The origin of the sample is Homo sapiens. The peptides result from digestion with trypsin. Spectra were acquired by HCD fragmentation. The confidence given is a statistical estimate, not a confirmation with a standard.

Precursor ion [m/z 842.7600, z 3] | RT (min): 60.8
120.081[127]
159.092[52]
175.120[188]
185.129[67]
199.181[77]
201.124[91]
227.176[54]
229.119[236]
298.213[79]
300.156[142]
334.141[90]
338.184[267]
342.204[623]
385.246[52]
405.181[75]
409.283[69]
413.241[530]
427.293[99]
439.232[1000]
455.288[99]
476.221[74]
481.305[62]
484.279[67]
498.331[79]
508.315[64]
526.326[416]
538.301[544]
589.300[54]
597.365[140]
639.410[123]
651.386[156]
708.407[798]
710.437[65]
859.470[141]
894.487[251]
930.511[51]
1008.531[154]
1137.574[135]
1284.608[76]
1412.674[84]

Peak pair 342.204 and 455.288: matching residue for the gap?
Subtraction gives 113.084, which matches the residue mass of leucine or isoleucine (L/I) (113.084).

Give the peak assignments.
175.120 y1 +R, 338.184 y2 +Y, 439.232 y3 +T, 538.301 y4 +V, 651.386 y5 +L, 708.407 y6 +G, 894.487 y7 +W, 1008.531 y8 +N, 1137.574 y9 +E, 1284.608 y10 +M[Oxidation], 1412.674 y12 +GA, 229.119 b2 +ID, 342.204 b3 +L, 455.288 b4 +I, 526.326 b5 +A, 639.410 b6 +I, 508.315 b5-H2O, 201.124 a2, 427.293 a4, 498.331 a5, 185.129 int(IA), 199.181 int(LI-CO), 227.176 int(LI), 298.213 int(LIA), 300.156 int(IAD), 334.141 int(ADF), 405.181 int(ADFA), 413.241 int(DLIA), 120.081 imm. F, 159.092 imm. W

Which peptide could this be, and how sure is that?
  IDLIAIADFAAGAM[Oxidation]ENWGLVTYR 99%

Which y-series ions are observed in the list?
y1, y2, y3, y4, y5, y6, y7, y8, y9, y10 and y12.

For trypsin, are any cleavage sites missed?
No, none.

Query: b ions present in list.
b2, b3, b4, b5 and b6.

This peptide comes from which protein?
Puromycin-sensitive aminopeptidase (NPEPPS, P55786), residues 305 to 327.